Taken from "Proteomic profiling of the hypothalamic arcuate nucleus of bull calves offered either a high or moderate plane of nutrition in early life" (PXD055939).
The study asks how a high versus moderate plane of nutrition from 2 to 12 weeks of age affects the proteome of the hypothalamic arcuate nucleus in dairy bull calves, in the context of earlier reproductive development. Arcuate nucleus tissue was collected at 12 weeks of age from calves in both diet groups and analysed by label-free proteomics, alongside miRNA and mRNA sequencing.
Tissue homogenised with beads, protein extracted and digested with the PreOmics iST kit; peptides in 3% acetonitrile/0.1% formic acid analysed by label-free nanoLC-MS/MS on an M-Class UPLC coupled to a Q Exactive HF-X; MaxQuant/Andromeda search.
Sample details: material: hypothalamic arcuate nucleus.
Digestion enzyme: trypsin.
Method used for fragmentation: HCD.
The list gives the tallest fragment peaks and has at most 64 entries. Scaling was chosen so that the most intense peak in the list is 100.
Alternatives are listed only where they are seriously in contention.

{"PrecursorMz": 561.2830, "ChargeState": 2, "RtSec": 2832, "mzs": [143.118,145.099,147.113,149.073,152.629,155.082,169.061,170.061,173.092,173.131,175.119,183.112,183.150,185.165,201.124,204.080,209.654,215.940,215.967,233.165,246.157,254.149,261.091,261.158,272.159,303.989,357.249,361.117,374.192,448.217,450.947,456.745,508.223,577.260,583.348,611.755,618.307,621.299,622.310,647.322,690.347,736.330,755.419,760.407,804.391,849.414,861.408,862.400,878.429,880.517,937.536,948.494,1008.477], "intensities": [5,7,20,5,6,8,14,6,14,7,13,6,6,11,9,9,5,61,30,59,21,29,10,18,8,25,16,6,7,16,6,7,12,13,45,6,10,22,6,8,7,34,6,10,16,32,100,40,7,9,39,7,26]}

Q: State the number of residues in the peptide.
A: The peptide is 11 residues long.

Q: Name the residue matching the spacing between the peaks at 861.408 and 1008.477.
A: The gap is 147.069, which matches phenylalanine (F), residue mass 147.068.

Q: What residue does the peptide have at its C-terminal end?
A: R (arginine).

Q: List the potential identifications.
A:
* IFGGGLESDAR, 0.99

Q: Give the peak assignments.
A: 175.12 y1, 233.17 a2, 246.16 y2, 261.16 b2, 374.19 y7 2+, 448.22 y4, 577.26 y5, 690.35 y6, 804.39 y8, 861.41 y9, 1008.48 y10
Probable second peptide in the scan: ATVLDLSC[+57.0215]NK/2 at m/z 560.79, with 147.11 y1, 173.09 b2, 272.16 b3, 508.22 y4, 736.33 y6, 849.41 y7